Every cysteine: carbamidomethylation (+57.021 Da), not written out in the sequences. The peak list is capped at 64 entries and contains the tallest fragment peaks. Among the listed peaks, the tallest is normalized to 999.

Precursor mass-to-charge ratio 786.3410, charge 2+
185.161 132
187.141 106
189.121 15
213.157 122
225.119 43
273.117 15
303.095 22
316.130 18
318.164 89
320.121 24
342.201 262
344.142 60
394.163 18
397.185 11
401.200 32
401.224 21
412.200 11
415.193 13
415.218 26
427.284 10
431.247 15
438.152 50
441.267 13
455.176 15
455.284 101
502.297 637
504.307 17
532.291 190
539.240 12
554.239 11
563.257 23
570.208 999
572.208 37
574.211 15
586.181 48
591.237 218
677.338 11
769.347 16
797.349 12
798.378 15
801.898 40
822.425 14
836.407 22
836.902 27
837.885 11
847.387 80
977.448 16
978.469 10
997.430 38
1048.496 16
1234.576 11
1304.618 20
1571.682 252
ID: DSASYANADSMANVR [about even]
Ions assigned: y(6) (677.34), y(9) (977.45), y(10) (1048.50), precursor (1571.68)

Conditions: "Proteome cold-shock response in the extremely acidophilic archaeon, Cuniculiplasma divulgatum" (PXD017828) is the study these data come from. Derived from Cuniculiplasma divulgatum. Sample conditions: strain: S5 (JCM 30642T); material: cells; medium: modified DSMZ medium 88. The proteins were cleaved with trypsin.